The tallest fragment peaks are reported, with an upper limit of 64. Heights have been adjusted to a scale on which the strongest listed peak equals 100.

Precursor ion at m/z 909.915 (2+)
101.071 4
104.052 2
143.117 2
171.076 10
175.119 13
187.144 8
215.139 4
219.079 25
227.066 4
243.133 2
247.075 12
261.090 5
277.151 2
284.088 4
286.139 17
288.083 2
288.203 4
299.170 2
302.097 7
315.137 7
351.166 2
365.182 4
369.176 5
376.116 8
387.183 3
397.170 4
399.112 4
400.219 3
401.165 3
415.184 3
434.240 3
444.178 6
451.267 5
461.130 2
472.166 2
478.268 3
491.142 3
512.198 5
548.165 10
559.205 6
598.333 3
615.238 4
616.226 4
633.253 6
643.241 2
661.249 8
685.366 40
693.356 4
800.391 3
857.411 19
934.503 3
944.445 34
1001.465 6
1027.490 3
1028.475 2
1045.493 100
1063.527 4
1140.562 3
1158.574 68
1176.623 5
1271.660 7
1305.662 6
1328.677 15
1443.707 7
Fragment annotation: 104.052: imm M, 175.119: y1, 187.144: int. IT-CO, 215.139: int. IT, 219.079: a2, 247.075: b2, 261.090: int. ME, 284.088: int. EDG-H2O, 286.139: int. DGL, 288.203: y2, 302.097: int. EDG, 376.116: b3, 415.184: int. EDGL, 434.240: y3-NH3, 451.267: y3, 491.142: b4, 548.165: b5, 598.333: y4, 633.253: a6, 643.241: b6-H2O, 661.249: b6, 685.366: y5, 800.391: y6, 857.411: y7, 944.445: y8, 1027.490: y9-H2O, 1028.475: y9-NH3, 1045.493: y9, 1140.562: y10-H2O, 1158.574: y10, 1271.660: y11, 1328.677: y12, 1443.707: y13
Plausible peptides:
- DMEDGLITSGDSFYIR (0.99)
PTMs: none | Backbone bonds with an ion: 14 of 15 | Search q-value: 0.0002

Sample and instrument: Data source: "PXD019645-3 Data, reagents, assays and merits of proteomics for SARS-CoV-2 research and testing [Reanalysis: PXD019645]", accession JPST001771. The protease here was trypsin. Instrument of acquisition: Orbitrap Fusion Lumos.